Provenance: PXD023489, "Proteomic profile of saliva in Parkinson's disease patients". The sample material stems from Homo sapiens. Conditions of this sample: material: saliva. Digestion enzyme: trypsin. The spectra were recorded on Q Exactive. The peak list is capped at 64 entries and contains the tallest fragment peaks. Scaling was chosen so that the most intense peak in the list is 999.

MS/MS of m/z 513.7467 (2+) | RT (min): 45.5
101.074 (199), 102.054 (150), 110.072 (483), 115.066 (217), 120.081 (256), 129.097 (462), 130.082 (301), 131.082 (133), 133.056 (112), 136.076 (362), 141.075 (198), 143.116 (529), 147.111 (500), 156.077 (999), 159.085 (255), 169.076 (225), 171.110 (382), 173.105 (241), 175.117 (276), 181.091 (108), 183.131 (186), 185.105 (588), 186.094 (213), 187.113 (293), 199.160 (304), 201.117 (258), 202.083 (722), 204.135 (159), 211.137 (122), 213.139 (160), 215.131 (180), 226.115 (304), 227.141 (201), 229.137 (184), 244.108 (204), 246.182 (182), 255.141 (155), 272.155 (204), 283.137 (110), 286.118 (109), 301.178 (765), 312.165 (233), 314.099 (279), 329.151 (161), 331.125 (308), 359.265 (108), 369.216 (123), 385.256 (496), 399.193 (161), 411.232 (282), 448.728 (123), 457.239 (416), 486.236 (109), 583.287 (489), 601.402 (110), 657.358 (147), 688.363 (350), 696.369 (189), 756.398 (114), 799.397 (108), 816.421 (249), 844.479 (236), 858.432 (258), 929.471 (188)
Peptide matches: {"SNELGDVGVH": "high, 99%"}
PTMs: none
Calculated mass: 1025.4778 Da
Precursor mass error: +1.0 ppm
Backbone bonds with an ion: 7 of 9
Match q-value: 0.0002
Protein match: Ribonuclease inhibitor (RNH1, P13489)
Taxon: Homo sapiens
Precursor neutral mass: 1025.479 Da
Specificity: one end was not made by the enzyme
Order taken from the database: S1-N2, G5-D6
Peak assignments: immonium E 102.054, immonium H 110.072, y(1) 156.077, b(2) 202.083, y(2) 255.141, y(6)-H2O^2 283.137, y(3) 312.165, b(3)-NH3 314.099, b(3) 331.125, y(4) 411.232, y(6) 583.287, y(7) 696.369